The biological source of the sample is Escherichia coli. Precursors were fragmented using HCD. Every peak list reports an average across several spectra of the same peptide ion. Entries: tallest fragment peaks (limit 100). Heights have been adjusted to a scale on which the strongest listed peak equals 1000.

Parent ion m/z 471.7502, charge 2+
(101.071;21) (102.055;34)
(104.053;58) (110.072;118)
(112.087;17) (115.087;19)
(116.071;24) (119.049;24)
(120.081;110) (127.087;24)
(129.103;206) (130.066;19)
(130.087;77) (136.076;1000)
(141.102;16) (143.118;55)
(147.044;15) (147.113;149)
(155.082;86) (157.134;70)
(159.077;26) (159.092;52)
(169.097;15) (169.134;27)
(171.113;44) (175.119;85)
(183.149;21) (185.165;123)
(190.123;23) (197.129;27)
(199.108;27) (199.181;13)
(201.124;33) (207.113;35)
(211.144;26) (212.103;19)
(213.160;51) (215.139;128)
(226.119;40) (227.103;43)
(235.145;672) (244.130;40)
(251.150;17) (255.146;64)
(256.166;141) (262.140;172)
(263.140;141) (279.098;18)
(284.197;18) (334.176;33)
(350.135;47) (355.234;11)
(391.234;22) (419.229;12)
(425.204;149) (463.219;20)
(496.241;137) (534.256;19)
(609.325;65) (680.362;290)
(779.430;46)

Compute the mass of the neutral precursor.
Multiplying (m/z − 1.00728) by 2 gives a neutral mass of 941.486 Da.

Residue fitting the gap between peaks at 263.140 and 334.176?
gap=71.036; residue=alanine (A); residue mass=71.037

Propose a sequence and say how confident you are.
YVALAYDK - very strong

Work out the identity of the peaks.
136.076: immonium Y
235.145: a2+
680.362: y6+
129.103: y1-H2O+
262.140: y2+
425.204: y3+
147.113: y1+
263.140: b2+
256.166: int ALA
496.241: y4+
130.087: y1-NH3+
609.325: y5+
143.118: int VA-CO
350.135: int AYD
779.430: y7+
171.113: int VA
244.130: y2-H2O+
334.176: b3+
463.219: int LAYD
279.098: int YD
284.197: int VAL
419.229: int ALAY
355.234: int VALA